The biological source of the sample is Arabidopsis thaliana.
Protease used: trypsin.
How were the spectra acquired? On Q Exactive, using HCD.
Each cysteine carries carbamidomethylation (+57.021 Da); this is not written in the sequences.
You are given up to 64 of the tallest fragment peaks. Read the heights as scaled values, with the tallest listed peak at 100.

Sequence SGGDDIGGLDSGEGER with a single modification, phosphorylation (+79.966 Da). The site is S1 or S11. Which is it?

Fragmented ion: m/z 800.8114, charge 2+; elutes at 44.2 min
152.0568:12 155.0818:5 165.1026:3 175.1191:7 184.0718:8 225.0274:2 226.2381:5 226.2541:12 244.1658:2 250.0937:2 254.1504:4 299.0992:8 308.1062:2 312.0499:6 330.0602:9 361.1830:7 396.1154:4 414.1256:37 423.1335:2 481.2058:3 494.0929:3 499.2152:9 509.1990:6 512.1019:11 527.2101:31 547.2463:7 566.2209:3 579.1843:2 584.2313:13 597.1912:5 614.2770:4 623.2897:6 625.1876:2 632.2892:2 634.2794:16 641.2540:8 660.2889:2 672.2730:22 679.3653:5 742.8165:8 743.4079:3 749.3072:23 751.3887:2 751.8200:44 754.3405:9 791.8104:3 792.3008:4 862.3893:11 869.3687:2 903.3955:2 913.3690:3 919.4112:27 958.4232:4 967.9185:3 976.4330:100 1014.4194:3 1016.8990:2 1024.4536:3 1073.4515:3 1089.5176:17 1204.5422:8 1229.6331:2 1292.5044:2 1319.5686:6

Modification at S1 explains y7 at 749.3072, y9 at 919.4112 and y10 at 976.4330; modification at S11 does not. The modification is placed on S1, which gives S(+79.97)GGDDIGGLDSGEGER.

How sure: very strong, 99%
Fragment ions: 175.1191 [y1], 184.0718 [b3-H3PO4], 225.0274 [b2], 299.0992 [b4-H3PO4], 361.1830 [y3], 414.1256 [b5-H3PO4], 494.0929 [b5-H2O], 512.1019 [b5], 527.2101 [b6-H3PO4], 547.2463 [y5], 584.2313 [b7-H3PO4], 597.1912 [a6], 625.1876 [b6], 634.2794 [y6], 641.2540 [b8-H3PO4], 660.2889 [y13++], 749.3072 [y7], 751.8200 [precursor-H3PO4++], 754.3405 [b9-H3PO4], 791.8104 [precursor-H2O++], 792.3008 [precursor-NH3++], 862.3893 [y8], 869.3687 [b10-H3PO4], 919.4112 [y9], 958.4232 [y10-H2O], 976.4330 [y10], 1089.5176 [y11], 1204.5422 [y12], 1319.5686 [y13]